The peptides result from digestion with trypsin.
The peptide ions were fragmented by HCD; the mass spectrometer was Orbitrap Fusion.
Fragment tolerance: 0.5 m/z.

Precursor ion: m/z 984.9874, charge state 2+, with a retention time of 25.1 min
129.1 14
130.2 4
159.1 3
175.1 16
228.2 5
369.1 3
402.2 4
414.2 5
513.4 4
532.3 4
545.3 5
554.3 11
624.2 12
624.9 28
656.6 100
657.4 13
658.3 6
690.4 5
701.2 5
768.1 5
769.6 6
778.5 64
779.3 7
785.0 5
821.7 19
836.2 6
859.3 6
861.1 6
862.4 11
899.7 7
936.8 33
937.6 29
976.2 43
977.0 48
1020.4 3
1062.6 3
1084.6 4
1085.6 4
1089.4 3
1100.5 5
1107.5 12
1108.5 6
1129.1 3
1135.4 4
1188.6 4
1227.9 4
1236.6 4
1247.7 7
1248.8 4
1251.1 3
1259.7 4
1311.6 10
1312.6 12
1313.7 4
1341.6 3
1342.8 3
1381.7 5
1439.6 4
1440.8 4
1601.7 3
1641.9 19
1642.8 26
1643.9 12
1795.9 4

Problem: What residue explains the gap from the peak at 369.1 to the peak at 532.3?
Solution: A gap of 163.2 fits tyrosine (Y), residue mass 163.1.

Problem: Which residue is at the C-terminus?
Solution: Arginine (R).

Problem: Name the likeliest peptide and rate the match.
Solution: GIKDVSFDRSGFQYHGR
Probability: 0.99
Runners-up: nothing close

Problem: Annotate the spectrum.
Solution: [(175.1, "y1+"), (369.1, "y3+"), (414.2, "b4+"), (513.4, "b5+"), (532.3, "y4+"), (554.3, "y9++"), (778.5, "y13++"), (862.4, "b8+"), (976.2, "precursor-H2O++"), (1089.4, "y9-H2O+"), (1107.5, "y9+"), (1108.5, "y9+ M+1"), (1439.6, "y12-NH3+"), (1440.8, "y12-NH3+ M+1")]